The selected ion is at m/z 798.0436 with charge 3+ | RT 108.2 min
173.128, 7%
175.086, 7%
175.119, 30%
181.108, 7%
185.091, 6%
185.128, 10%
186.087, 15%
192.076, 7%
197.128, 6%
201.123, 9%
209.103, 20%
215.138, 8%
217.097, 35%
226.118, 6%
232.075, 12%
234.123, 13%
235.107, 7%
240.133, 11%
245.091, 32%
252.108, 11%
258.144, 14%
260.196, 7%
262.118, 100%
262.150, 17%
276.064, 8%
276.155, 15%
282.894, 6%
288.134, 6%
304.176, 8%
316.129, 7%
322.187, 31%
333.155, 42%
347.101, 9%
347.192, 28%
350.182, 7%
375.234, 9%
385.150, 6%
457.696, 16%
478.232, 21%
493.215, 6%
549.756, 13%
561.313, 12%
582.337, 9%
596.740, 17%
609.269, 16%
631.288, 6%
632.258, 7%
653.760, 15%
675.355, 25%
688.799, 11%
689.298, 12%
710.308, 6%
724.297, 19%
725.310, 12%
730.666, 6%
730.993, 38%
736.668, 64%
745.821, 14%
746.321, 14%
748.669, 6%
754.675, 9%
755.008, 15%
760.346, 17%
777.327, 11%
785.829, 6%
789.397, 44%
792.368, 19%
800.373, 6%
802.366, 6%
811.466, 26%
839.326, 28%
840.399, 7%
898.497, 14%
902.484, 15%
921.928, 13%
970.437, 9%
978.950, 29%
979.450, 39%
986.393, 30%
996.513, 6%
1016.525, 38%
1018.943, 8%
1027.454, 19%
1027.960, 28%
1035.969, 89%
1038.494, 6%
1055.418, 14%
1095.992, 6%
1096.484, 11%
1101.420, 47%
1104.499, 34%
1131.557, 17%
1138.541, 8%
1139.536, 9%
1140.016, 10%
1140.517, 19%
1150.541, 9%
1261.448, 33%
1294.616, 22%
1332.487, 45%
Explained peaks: 175.119 (y1 +R) | 262.150 (y2 +S) | 375.234 (y3 +L) | 561.313 (y4 +W) | 675.355 (y5 +N) | 789.397 (y6 +N) | 902.484 (y7 +L) | 1016.525 (y8 +N) | 1131.557 (y9 +D) | 1294.616 (y10 +Y) | 840.399 (y13++ +RND) | 921.928 (y14++ +Y) | 978.950 (y15++ +N) | 1035.969 (y16++ +N) | 1104.499 (y17++ +H) | 736.668 (y17+++) | 1140.016 (y18++ +A) | 760.346 (y18+++) | 185.128 (b2 +IA) | 322.187 (b3 +H) | 549.756 (b9++) | 631.288 (b10++ +Y) | 688.799 (b11++ +D) | 745.821 (b12++ +N) | 802.366 (b13++ +L) | 970.437 (y15-NH3++) | 1027.454 (y16-NH3++) | 1095.992 (y17-NH3++) | 304.176 (b3-H2O) | 792.368 (precursor-NH3+++) | 689.298 (b11++ 13C) | 746.321 (b12++ 13C) | 979.450 (y15++ 13C) | 1027.960 (y16-NH3++ 13C) | 1096.484 (y17-NH3++ 13C) | 1140.517 (y18++ 13C)
Sequences that fit:
1. IAHNNYRNDYDNLNNWLSR, 99%
Mods: none | Calculated monoisotopic mass: 2391.1105 Da | Share of listed intensity explained: 43% | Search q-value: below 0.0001 | Protein's organism: Sparus aurata | Measured neutral mass: 2391.109 Da
Another precursor seems to contribute: FNAC(+57.02)DFDDMMAEK [z=2] - 262.118 (b2) | 276.155 (y2) | 333.155 (b3) | 347.192 (y3) | 478.232 (y4) | 609.269 (y5) | 724.297 (y6) | 839.326 (y7) | 986.393 (y8) | 1101.420 (y9) | 1261.448 (y10) | 1332.487 (y11)

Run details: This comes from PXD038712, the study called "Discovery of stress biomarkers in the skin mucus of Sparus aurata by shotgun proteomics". The origin of the sample is Sparus aurata. Sample conditions: material: skin mucus; treatment: hypoxia. The protease used was trypsin. For these measurements the instrument was Q Exactive.